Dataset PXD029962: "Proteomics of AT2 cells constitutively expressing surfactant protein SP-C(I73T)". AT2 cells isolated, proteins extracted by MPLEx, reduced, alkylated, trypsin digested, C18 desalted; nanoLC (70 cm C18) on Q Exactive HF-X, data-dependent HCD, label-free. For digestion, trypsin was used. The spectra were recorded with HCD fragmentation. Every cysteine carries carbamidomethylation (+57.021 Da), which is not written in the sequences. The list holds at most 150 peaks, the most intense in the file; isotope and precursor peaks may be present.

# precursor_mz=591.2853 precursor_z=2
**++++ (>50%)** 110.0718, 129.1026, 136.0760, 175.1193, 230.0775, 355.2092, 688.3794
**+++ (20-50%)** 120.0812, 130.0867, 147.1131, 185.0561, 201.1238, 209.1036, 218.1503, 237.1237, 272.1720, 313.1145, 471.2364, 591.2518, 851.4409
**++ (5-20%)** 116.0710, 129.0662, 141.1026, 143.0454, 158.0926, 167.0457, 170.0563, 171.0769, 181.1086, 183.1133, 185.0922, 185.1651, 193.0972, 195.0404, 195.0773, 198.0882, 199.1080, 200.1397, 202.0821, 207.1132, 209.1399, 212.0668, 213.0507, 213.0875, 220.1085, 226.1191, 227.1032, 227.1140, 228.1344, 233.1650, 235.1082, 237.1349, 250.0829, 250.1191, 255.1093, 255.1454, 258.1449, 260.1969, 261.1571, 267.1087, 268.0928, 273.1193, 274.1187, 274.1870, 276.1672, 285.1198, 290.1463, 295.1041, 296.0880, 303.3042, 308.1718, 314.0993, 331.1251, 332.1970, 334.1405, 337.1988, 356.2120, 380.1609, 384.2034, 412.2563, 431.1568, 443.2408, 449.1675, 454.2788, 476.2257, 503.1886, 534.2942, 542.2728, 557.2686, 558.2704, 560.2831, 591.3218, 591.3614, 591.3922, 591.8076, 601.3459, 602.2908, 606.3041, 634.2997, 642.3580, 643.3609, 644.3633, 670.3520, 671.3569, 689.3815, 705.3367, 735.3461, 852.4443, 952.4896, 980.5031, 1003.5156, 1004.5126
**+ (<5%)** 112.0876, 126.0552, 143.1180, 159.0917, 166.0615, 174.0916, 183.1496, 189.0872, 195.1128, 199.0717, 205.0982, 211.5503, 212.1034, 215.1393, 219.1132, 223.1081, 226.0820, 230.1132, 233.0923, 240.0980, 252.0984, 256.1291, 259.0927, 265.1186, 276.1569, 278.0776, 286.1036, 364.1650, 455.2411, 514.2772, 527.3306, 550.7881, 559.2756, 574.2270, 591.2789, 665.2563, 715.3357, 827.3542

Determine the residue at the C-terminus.
Lysine, K.

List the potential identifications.
1. DNTYSFVHAK (99%)

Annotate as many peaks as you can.
147.1131 y1, 218.1503 y2, 355.2092 y3, 454.2788 y4, 601.3459 y5, 688.3794 y6, 851.4409 y7, 952.4896 y8, 230.0775 b2, 331.1251 b3, 827.3542 b7, 129.1026 y1-H2O, 130.0867 y1-NH3, 200.1397 y2-H2O, 201.1238 y2-NH3, 337.1988 y3-H2O, 671.3569 y6-NH3, 212.0668 b2-H2O, 213.0507 b2-NH3, 313.1145 b3-H2O, 314.0993 b3-NH3, 202.0821 a2, 181.1086 internal-HA-CO, 207.1132 internal-SF-CO, 209.1036 internal-HA, 209.1399 internal-VH-CO, 235.1082 internal-SF, 237.1237 internal-TY-CO, 237.1349 internal-VH, 265.1186 internal-TY, 308.1718 internal-VHA, 384.2034 internal-FVH, 455.2411 internal-FVHA, 471.2364 internal-SFVH, 110.0718 imm(H), 120.0812 imm(F), 136.0760 imm(Y), 356.2120 y3 M+1, 689.3815 y6 M+1, 852.4443 y7 M+1

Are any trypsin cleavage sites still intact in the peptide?
It has none.

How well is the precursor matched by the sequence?
Error in ppm: +4.0 (calculated m/z 591.2829).

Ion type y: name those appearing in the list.
y1, y2, y3, y4, y5, y6, y7 and y8.

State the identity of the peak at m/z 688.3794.
At m/z 688.3794 the ion is y6, which denotes the last 6 residues (SFVHAK), charge 1+.